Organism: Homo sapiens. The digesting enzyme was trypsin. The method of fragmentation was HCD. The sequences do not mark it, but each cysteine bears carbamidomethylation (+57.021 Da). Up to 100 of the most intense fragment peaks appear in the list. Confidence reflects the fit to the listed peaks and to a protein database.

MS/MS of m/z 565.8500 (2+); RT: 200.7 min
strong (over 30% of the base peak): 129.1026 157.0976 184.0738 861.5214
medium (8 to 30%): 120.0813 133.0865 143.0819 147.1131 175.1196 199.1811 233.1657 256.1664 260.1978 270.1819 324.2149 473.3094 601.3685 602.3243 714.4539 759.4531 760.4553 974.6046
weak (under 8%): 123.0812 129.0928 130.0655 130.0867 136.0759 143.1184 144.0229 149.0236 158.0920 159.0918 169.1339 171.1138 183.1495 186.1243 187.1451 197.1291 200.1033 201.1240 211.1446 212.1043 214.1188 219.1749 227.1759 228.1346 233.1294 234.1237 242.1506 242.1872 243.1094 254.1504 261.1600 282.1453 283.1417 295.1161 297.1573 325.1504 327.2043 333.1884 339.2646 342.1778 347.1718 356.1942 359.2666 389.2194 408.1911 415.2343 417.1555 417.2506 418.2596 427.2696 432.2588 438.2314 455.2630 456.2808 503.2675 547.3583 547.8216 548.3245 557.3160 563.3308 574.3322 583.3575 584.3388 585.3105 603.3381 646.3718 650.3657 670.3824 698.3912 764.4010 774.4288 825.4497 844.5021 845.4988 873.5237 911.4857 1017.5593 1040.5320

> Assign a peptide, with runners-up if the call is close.
1. [Carbamyl]-LIFLQNVIK | 99%

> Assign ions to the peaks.
120.0813 imm(F)
129.1026 a1
130.0867 y1-17
147.1131 y1
157.0976 b1
242.1872 a2
260.1978 y2
270.1819 b2
327.2043 NVI internal
342.1778 QNV internal
356.1942 LQN internal
359.2666 y3
389.2194 FLQ internal
417.2506 b3
455.2630 LQNV internal
456.2808 y4-17
473.3094 y4
584.3388 y5-17
601.3685 y5
714.4539 y6
844.5021 y7-17
861.5214 y7
974.6046 y8